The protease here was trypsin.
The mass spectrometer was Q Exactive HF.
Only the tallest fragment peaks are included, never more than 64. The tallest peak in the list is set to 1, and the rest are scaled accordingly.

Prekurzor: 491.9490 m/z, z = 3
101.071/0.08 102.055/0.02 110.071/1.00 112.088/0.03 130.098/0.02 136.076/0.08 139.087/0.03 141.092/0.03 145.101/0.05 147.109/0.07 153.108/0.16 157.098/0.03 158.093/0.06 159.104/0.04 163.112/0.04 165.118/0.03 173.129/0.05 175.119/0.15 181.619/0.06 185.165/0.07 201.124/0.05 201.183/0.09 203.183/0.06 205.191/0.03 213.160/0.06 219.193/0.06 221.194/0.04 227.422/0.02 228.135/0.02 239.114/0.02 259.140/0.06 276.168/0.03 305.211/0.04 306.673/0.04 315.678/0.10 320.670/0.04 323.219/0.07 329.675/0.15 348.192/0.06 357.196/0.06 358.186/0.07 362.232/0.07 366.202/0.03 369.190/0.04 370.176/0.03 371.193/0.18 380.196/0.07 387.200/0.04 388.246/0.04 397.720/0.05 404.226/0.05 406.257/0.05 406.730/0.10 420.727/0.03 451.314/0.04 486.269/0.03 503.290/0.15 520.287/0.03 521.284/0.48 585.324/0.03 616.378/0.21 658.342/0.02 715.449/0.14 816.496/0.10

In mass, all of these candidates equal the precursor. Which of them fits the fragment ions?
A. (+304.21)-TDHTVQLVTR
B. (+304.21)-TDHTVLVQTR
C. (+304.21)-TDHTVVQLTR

Option B: (+304.21)-TDHTVLVQTR. A count of matched b and y ions gives 10 for A, 13 for B and 10 for C.

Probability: 99%
Matched peaks:
y1	175.119
y2	276.168
y3	404.226
y4	503.290
y5	616.378
y6	715.449
y7	816.496
b1	406.257
b2	521.284
b3	658.342
b3(2+)	329.675
b4(2+)	380.196
b6(2+)	486.269
y1-NH3	158.093
y2-NH3	259.140
y3-NH3	387.200
b3-H2O(2+)	320.670
b4-H2O(2+)	371.193
b5-H2O(2+)	420.727
internal-TV-CO	173.129
internal-VL-CO	185.165
internal-TV	201.124
internal-VL	213.160
internal-VQ	228.135
internal-HT	239.114
Q immonium	101.071
H immonium	110.071
R-NH3 immonium	112.088
whole tag	305.211